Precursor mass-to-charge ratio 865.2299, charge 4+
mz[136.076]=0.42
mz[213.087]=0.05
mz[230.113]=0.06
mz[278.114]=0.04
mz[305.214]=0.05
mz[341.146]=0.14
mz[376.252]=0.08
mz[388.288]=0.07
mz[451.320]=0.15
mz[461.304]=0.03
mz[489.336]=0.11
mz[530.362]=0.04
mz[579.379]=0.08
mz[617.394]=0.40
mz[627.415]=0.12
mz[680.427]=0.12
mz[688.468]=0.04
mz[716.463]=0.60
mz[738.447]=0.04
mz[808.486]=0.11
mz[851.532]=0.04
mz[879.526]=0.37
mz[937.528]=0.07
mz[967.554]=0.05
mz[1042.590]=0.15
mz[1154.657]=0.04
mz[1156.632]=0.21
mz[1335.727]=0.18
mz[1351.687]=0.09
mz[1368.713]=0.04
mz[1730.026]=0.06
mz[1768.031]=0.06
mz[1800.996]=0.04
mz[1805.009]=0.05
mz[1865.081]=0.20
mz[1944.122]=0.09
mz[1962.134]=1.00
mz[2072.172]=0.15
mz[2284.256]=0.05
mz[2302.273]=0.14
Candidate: [TMTpro]-AIQVYYNPDQPPK[TMTpro]PGMIEGATQK[TMTpro]
Probability: 99%
Modified residues: a TMTpro tag on the N-terminus, a TMTpro tag on K13 and a TMTpro tag on K23; Mass error: +0.2 ppm; Intensity explained: 94%; Bonds covered: 17 of 22; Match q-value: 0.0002; From protein: Fibrinogen gamma chain (Fgg, P02680); Location: 89-111; Organism: Rattus norvegicus; Precursor neutral mass: 3456.890 Da; Order not shown by the fragments: P8-D9, P14-I17, G19-A20
Ions assigned:
mz[136.076]=0.42 <imm(Y)>
mz[213.087]=0.05 <int(PD)>
mz[230.113]=0.06 <int(TQ)>
mz[278.114]=0.04 <int(YN)>
mz[305.214]=0.05 <cleaved tag>
mz[341.146]=0.14 <int(PDQ)>
mz[376.252]=0.08 <b1>
mz[388.288]=0.07 <none>
mz[451.320]=0.15 <y1>
mz[461.304]=0.03 <none>
mz[489.336]=0.11 <b2>
mz[530.362]=0.04 <int(PK[TMTpro])>
mz[579.379]=0.08 <y2>
mz[617.394]=0.40 <b3>
mz[627.415]=0.12 <int(PPK[TMTpro])>
mz[680.427]=0.12 <y3>
mz[688.468]=0.04 <a4>
mz[716.463]=0.60 <b4>
mz[738.447]=0.04 <none>
mz[808.486]=0.11 <y5>
mz[851.532]=0.04 <a5>
mz[879.526]=0.37 <b5>
mz[937.528]=0.07 <y6>
mz[967.554]=0.05 <int(PDQPPK[TMTpro])>
mz[1042.590]=0.15 <b6>
mz[1154.657]=0.04 <none>
mz[1156.632]=0.21 <b7>
mz[1335.727]=0.18 <y10>
mz[1351.687]=0.09 <b9-17>
mz[1368.713]=0.04 <b9>
mz[1730.026]=0.06 <none>
mz[1768.031]=0.06 <y11>
mz[1800.996]=0.04 <none>
mz[1805.009]=0.05 <none>
mz[1865.081]=0.20 <y12>
mz[1944.122]=0.09 <y13-18>
mz[1962.134]=1.00 <y13>
mz[2072.172]=0.15 <y14-18>
mz[2284.256]=0.05 <y16-18>
mz[2302.273]=0.14 <y16>

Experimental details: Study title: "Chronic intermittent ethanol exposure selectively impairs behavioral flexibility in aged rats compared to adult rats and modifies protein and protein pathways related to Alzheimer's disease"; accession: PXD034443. Taxonomy: Rattus norvegicus. The sample: material: hippocampus; time: aged (70 weeks old at start); tmt mix: ethanol gavage and water gavage rats; fraction: 9. Digested with trypsin. The experiment used Q Exactive HF as its mass spectrometer.